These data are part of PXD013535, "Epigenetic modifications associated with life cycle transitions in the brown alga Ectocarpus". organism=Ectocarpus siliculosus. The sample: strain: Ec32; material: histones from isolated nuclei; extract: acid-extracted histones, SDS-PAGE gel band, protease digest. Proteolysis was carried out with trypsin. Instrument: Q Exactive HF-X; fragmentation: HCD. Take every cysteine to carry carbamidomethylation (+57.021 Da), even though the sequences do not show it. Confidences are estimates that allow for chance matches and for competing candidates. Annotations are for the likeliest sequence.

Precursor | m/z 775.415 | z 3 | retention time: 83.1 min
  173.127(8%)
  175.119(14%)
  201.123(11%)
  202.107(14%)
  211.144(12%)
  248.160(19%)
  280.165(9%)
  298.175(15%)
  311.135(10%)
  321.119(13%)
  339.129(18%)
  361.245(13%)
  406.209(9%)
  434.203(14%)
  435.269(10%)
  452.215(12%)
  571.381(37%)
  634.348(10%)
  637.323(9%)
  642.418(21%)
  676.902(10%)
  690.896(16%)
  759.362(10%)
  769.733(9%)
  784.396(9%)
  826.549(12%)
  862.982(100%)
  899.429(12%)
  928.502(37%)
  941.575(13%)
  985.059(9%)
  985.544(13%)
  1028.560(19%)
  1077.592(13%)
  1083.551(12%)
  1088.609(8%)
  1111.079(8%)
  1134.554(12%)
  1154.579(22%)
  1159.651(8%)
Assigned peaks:
248.160  y2 +TK
361.245  y3 +I
571.381  y5 +PI
642.418  y6 +A
941.575  y9 +DAL
862.982  y17(2+)
928.502  y18(2+) +M
1028.560  y20(2+) +SL
339.129  b4-NH3
452.215  b5-NH3
769.733  precursor-NH3(3+)
173.127  SL-CO internal
201.123  SL internal
211.144  PI internal
280.165  PSL-H2O internal
298.175  PSL internal
Peptide call: NGPSLMPGGPKEAFDALAPIITK
How sure: very high, 99%
Close rivals: none found
PTMs: none; Calculated monoisotopic mass: 2323.2246 Da; Backbone bonds with an ion: 8 of 22; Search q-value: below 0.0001; Taxon: Ectocarpus siliculosus; Measured neutral mass: 2323.223 Da